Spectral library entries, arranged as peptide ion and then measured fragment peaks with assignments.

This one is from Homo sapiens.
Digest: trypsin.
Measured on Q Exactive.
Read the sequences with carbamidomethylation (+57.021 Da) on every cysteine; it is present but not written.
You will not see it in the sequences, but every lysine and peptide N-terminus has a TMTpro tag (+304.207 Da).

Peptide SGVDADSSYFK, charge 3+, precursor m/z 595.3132
1005.478; 53.0 (b_8-H2O)
849.426; 20.8 (b_6)
798.966; 5.3
761.448; 20.0 (y_3)
734.398; 16.7 (b_5)
706.902; 8.6
681.410; 9.7
663.361; 42.4 (b_4)
598.386; 100.0 (y_2)
592.849; 3.4
552.361; 24.3
548.333; 32.6 (b_3)
451.318; 90.0 (y_1)
426.197; 6.1
420.240; 7.7
392.246; 4.5 (b_1)
Confidence: 0.90

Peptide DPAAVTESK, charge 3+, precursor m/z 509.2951
768.442; 21.9 (y_4)
758.435; 19.6 (b_5)
687.481; 3.5
681.404; 7.5
667.394; 23.2 (y_3)
659.368; 100.0 (b_4)
653.410; 3.5
649.386; 3.1 (y_3-H2O)
631.372; 7.1 (a_4)
588.331; 41.7 (b_3)
558.431; 4.5
538.353; 67.5 (y_2)
517.294; 8.4 (b_2)
459.369; 12.8
451.322; 31.3 (y_1)
420.241; 26.2 (b_1)
Confidence: 0.99

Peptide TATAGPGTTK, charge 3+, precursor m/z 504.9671
860.477; 7.1 (b_7)
807.486; 6.9 (y_5)
789.476; 4.2 (y_5-H2O)
710.436; 17.5 (y_4)
706.404; 100.0 (b_5)
692.425; 11.2 (y_4-H2O)
688.394; 5.5 (b_5-H2O)
674.414; 2.6
653.415; 14.0 (y_3)
649.383; 29.2 (b_4)
631.374; 6.6 (b_4-H2O)
621.390; 2.8 (a_4)
617.394; 4.7
605.355; 1.9
578.346; 22.2 (b_3)
560.336; 15.8 (b_3-H2O)
552.369; 44.9 (y_2)
477.299; 9.1 (b_2)
459.288; 2.0 (b_2-H2O)
451.319; 44.0 (y_1)
388.287; 3.7
323.225; 4.7
305.212; 6.3 (tag ion)
Confidence: 0.99

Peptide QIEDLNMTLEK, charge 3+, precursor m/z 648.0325
1017.551; 72.2 (b_6)
903.508; 48.8 (b_5)
794.493; 27.1 (y_4)
790.425; 100.0 (b_4)
693.446; 37.7 (y_3)
675.399; 21.5 (b_3)
580.361; 96.3 (y_2)
562.351; 12.1 (y_2-H2O)
556.422; 12.2
546.355; 29.5 (b_2)
459.365; 4.3
451.319; 59.2 (y_1)
433.269; 17.2 (b_1)
358.160; 5.4 (int. IED)
343.161; 5.5 (int. DLN)
329.125; 12.3
323.224; 5.5
305.212; 6.9 (tag ion)
Confidence: 0.99